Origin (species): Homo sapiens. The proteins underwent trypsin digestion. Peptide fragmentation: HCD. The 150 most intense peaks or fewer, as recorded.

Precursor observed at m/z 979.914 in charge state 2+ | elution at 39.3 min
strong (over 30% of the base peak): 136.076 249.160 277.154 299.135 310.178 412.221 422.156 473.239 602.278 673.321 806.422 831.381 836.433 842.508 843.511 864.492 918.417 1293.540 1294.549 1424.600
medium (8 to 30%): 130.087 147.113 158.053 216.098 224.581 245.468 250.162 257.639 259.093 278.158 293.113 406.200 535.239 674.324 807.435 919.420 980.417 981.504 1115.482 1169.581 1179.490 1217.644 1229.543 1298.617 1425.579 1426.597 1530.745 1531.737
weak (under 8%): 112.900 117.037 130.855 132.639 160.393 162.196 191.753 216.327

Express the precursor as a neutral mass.
Subtract 1.00728 from the m/z and multiply the result by 2: 1957.813 Da.

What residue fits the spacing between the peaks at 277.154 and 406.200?
With a residue mass of 129.043, glutamate (E) matches the gap of 129.046.

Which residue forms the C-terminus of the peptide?
Lysine, written K.

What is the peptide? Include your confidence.
IYEEMNNM(ox)SSAAEYYK
Chance of being right: 99%

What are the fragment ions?
mz,ion
130.087,y1-NH3
136.076,Y immonium
147.113,y1
249.160,a2
250.162,a2 isotope
259.093,internal-EE
277.154,b2
278.158,b2 isotope
293.113,internal-YE
310.178,y2
406.200,b3
422.156,internal-YEE
473.239,y3
535.239,b4
602.278,y4
673.321,y5
674.324,y5 isotope
831.381,y7
918.417,y8
919.420,y8 isotope
1179.490,y10
1229.543,y11-CH4SO
1293.540,y11
1294.549,y11 isotope
1424.600,y12

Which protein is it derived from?
Tetratricopeptide repeat protein 8 (TTC8, Q8TAM2), residues 327 to 342.

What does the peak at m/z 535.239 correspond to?
Peak at m/z 535.239, assigned b4: the first 4 residues (IYEE), charge 1+.